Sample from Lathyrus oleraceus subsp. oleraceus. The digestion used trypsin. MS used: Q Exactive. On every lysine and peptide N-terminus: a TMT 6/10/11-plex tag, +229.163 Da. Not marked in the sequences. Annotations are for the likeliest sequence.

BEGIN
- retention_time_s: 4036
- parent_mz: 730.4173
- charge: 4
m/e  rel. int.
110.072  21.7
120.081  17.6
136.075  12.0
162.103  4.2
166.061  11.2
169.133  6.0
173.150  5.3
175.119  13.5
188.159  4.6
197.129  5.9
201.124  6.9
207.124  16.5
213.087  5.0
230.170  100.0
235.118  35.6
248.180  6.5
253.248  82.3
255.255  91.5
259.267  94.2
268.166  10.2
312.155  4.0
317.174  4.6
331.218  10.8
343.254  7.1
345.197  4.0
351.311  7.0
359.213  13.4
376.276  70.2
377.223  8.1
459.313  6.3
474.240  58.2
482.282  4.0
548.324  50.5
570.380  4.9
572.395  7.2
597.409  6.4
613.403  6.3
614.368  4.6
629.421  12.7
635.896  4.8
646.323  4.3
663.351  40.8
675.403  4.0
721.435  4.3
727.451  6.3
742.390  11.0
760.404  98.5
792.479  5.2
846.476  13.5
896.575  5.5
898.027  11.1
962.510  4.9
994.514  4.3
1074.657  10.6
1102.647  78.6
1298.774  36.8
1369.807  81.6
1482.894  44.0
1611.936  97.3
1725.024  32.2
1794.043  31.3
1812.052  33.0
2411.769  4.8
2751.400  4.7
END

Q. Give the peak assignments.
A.
imm(H) 110.072
internal PV-CO 169.133
internal PV 197.129
internal LS 201.124
internal PH-CO 207.124
internal PD 213.087
tag ion 230.170
internal PH 235.118
internal PVA 268.166
a1+ 331.218
b1+ 359.213
y1+ 376.276
b2+ 474.240
y3+ 548.324
internal TLK 572.395
internal GTLK 629.421
y4-NH3+ 646.323
y4+ 663.351
y5-H2O+ 742.390
y5+ 760.404
y7+ 994.514
a6+ 1074.657
b6+ 1102.647
b8+ 1298.774
b9+ 1369.807
b10+ 1482.894
b11+ 1611.936
b12+ 1725.024
b13-H2O+ 1794.043
b13+ 1812.052

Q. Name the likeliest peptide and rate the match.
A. EN[Deamidated]GTLKPVAIELSLPHPDGDK (high, 99%)

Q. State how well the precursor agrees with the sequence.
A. The error is +1.1 ppm, given a calculated m/z of 730.4165.